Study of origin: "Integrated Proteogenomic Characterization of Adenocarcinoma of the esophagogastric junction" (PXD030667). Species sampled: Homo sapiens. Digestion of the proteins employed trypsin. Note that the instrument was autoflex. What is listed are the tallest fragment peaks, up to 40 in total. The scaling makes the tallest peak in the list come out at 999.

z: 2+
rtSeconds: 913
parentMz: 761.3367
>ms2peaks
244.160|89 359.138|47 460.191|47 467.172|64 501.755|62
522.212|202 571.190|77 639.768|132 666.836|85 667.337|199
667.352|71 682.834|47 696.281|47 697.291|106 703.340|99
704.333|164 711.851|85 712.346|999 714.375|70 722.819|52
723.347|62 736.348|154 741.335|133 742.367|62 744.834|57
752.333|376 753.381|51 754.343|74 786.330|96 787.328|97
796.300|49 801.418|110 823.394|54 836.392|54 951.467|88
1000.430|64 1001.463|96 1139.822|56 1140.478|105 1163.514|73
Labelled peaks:
522.21 b4
571.19 y4
639.77 b10++
697.29 y11++
712.35 precursor-H3PO4++
736.35 b6
752.33 precursor-H2O++
786.33 y6
787.33 y6 isotope
801.42 y7-H3PO4
823.39 b7
951.47 b8
Peptide call: KDYDTLSKC[Carbamidomethyl]S[Phospho]PK
Confidence in the match: confident, 98%
Mods: carbamidomethylation on C9 and phosphorylation on S10
Chemical formula: C61H101N16O25PS
Calculated mass: 1520.6582 Da
Precursor error: +0.4 ppm
Intensity explained: 54%
Bonds covered: 6 of 11
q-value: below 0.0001
Measured neutral mass: 1520.659 Da